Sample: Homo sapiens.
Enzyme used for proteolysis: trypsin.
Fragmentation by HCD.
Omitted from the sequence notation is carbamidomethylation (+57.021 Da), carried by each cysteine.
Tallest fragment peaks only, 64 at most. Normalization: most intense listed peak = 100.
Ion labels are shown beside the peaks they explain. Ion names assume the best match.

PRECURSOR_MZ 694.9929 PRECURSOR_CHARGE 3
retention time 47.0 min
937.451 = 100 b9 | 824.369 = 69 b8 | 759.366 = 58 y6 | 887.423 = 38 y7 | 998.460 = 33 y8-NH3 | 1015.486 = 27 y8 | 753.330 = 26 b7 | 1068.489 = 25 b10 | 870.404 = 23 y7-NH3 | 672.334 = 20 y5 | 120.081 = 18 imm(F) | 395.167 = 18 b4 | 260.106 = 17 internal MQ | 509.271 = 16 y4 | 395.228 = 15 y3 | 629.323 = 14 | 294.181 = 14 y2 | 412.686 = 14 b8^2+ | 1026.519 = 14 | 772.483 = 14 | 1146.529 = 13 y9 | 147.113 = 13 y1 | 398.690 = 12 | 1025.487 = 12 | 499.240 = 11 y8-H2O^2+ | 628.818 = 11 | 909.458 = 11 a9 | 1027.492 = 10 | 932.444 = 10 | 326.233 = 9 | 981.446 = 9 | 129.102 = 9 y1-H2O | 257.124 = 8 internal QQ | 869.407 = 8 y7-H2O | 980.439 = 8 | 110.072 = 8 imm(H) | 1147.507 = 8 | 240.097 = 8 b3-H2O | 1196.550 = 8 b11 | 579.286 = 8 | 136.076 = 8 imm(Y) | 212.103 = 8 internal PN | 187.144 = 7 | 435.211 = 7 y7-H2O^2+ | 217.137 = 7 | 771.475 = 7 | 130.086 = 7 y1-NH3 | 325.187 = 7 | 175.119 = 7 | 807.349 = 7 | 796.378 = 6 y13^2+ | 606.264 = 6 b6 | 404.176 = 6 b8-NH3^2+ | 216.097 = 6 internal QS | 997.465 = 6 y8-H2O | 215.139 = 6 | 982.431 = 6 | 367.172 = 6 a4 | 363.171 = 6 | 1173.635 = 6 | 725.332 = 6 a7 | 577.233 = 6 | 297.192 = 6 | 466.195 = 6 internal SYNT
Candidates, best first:
1. GAEHPNFALMQQSYNTFK: confident
PTMs: none; Monoisotopic mass: 2081.9629 Da; Mass error: -2.9 ppm; Explained intensity: 77%; From protein: Gamma-tubulin complex component 6 (TUBGCP6, Q96RT7); Position in protein: 1764-1781; Taxon: Homo sapiens; Neutral mass: 2081.957 Da; Order not fixed by the main ion series: G1-H4